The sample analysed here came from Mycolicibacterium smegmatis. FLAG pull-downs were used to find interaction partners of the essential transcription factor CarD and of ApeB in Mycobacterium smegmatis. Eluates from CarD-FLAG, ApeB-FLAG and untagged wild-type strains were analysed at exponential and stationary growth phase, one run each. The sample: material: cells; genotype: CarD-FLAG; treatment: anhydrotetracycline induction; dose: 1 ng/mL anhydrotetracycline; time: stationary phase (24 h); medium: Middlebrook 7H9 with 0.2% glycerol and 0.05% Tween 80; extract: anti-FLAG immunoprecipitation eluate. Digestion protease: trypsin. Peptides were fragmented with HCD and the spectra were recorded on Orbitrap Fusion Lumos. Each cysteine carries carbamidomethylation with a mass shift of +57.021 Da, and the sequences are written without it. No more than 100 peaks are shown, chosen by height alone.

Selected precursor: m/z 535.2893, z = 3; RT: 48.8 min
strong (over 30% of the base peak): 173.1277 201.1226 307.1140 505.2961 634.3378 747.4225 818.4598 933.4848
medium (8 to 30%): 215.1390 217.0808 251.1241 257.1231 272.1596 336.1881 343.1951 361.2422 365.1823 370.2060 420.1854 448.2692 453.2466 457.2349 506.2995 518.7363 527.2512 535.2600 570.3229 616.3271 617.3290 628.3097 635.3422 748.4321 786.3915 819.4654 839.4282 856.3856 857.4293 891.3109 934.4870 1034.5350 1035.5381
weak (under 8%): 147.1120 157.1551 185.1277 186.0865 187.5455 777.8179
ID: TVAANLTDALEGSTLK
Probability correct: 99%
Modifications: none
Chemical formula: C68H118N18O26
Error: -0.2 ppm
Intensity explained: 79%
Cleavages seen: 13 of 15
Neutral mass: 1602.846 Da
Residues whose order the peaks leave open: T1-V2, T14-L15
Labelled peaks: y1 +K 147.1120, y3 +TL 361.2422, y4 +S 448.2692, y5 +G 505.2961, y6 +E 634.3378, y7 +L 747.4225, y8 +A 818.4598, y9 +D 933.4848, y10 +T 1034.5350, b2 +TV 201.1226, b3 +A 272.1596, b4 +A 343.1951, b5 +N 457.2349, b6 +L 570.3229, b8 +TD 786.3915, b9 +A 857.4293, y6-18 616.3271, b9-18 839.4282, a2 173.1277, AL internal 185.1277, AN internal 186.0865, LT internal 215.1390, TD internal 217.0808, AAN internal 257.1231, AANL internal 370.2060, y5 isotope 506.2995, y6-18 isotope 617.3290, y6 isotope 635.3422, y7 isotope 748.4321, y8 isotope 819.4654, y9 isotope 934.4870, y10 isotope 1035.5381